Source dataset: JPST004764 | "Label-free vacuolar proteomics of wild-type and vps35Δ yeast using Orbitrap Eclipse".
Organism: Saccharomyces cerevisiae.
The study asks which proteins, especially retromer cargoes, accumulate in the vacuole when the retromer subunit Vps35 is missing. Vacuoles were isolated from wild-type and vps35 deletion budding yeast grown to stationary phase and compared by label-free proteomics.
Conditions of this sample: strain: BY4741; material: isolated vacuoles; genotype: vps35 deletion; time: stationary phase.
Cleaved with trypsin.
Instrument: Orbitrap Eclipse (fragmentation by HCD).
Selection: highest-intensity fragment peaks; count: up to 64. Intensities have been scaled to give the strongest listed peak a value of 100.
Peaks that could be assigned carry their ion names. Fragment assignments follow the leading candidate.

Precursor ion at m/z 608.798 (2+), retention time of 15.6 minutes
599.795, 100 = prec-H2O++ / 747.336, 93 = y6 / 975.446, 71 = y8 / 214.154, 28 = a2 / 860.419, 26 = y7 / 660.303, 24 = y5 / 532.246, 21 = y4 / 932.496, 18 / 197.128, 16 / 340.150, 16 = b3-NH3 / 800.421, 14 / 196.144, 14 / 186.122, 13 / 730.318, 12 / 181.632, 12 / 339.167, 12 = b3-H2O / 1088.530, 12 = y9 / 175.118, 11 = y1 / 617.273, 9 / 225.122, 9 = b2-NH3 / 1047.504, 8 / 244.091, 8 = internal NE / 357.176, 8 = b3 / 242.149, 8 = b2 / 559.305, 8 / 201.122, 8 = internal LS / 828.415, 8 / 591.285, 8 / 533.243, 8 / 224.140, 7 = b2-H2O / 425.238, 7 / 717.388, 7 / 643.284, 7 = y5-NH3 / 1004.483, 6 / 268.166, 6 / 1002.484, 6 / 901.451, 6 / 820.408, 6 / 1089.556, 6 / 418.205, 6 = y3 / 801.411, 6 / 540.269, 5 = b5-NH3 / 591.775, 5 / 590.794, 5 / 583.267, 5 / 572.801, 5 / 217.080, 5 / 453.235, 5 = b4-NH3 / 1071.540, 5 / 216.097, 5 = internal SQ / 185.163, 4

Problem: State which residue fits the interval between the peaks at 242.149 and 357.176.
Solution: The spacing comes out at 115.027. That corresponds to aspartate (D), residue mass 115.027.

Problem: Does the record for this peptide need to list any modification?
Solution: None to report.

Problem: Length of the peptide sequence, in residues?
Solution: The peptide has 10 residues.

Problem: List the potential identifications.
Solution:
1. QLDLSQNNER (high)

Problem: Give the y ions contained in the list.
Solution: y1, y3, y4, y5, y6, y7, y8 and y9.